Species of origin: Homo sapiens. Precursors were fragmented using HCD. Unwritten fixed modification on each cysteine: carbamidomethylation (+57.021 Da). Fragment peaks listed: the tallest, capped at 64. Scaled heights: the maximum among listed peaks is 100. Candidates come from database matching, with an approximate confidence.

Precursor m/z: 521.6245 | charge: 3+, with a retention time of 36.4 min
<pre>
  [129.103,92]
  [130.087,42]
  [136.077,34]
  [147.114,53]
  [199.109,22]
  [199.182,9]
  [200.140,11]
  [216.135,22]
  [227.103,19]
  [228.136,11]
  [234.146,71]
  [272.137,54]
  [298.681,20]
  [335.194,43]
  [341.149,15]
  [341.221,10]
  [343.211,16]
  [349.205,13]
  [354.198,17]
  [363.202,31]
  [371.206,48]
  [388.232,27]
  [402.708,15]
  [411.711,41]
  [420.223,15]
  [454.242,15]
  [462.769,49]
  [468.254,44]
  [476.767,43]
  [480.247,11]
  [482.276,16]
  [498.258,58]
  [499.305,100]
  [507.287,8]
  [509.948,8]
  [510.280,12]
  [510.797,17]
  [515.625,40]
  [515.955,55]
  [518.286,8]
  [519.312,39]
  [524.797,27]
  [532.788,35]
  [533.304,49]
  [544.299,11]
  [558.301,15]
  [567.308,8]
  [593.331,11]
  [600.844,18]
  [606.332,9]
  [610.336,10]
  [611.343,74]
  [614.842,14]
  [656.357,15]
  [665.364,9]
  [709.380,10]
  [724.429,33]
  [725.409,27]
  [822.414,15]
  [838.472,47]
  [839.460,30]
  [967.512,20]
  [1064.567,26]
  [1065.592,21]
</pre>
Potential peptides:
- RDVKPENLLYTSK (prob. 99%)
Modified residues: none
Precursor error: +3.4 ppm
Explained intensity: 79%
Bond coverage: 11 of 12
Residues whose order the peaks leave open: R1-D2
Explained peaks: y1-18 = 129.103 | y1-17 = 130.087 | imm Y = 136.077 | y1 = 147.114 | internal PE-28 = 199.109 | internal NL-28 = 200.140 | y2-18 = 216.135 | internal PE = 227.103 | internal NL = 228.136 | y2 = 234.146 | b2 = 272.137 | b5^2 = 298.681 | y3 = 335.194 | internal PEN = 341.149 | internal NLL = 341.221 | a3 = 343.211 | b6-18^2 = 354.198 | b6^2 = 363.202 | b3 = 371.206 | b7-17^2 = 411.711 | b7^2 = 420.223 | b8-17^2 = 468.254 | b8^2 = 476.767 | y4-18 = 480.247 | b4-17 = 482.276 | y4 = 498.258 | b4 = 499.305 | precursor-18^3 = 515.625 | precursor-17^3 = 515.955 | b9-17^2 = 524.797 | y9^2 = 532.788 | b9^2 = 533.304 | y5-18 = 593.331 | b10-17^2 = 606.332 | y5 = 611.343 | b10^2 = 614.842 | b11-18^2 = 656.357 | b11^2 = 665.364 | y6 = 724.429 | b7-17 = 822.414 | y7 = 838.472 | y8 = 967.512 | y9 = 1064.567